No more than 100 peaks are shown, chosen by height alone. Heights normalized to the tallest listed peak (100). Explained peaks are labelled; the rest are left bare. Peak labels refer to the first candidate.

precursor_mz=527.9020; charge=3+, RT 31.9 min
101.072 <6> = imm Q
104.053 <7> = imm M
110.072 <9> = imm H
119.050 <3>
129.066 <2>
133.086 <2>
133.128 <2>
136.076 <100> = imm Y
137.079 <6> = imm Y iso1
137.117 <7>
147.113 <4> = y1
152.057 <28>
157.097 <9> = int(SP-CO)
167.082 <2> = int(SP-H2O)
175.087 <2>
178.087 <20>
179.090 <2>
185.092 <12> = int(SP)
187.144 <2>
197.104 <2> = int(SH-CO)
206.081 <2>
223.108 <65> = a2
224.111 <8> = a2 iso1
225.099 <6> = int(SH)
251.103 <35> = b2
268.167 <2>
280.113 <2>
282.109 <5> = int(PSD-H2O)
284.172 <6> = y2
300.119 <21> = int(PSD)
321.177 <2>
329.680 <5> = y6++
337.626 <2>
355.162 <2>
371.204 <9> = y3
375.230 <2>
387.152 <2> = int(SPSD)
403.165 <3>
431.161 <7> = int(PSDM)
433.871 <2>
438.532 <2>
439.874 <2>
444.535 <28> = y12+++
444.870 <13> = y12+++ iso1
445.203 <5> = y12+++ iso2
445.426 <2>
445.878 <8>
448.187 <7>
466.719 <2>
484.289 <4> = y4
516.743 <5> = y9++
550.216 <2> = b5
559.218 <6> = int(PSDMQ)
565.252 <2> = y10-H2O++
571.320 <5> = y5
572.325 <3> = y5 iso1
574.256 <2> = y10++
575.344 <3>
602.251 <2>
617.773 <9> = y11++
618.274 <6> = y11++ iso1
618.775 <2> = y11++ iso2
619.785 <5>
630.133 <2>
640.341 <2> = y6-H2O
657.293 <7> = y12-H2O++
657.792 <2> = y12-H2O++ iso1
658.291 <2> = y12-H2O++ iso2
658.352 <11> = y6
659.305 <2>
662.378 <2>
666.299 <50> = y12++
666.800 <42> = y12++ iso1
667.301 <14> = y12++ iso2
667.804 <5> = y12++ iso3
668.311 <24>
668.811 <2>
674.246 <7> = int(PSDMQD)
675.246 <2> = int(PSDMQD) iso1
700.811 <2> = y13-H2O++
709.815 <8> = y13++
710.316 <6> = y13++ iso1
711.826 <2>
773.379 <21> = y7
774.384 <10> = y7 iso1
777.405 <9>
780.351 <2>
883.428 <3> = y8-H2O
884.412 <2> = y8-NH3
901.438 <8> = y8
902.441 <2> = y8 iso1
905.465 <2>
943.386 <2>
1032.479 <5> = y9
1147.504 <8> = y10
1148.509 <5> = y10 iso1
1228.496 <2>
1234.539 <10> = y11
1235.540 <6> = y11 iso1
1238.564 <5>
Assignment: YSPSDMQDSSLSHK - 0.99
Elemental formula: C65H100N18O26S
Cleavages seen: 13 of 13
Protein: Microtubule-associated protein 1B (MAP1B, P46821)
Protein positions: 1689-1702
Protein's organism: Homo sapiens

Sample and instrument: Source organism: Homo sapiens. Sample conditions: strain: SH-SY5Y; material: cells; genotype: tetracycline-inducible TrkA expression, induced; treatment: NGF, unstimulated control (SILAC mix); method: Q Exactive, triple SILAC labelling; extract: phosphopeptides, SCX fractionation and TiO2 enrichment; silac time points: 0, 10, 45 min; fraction: SCX S07_S08. Fragmentation: HCD.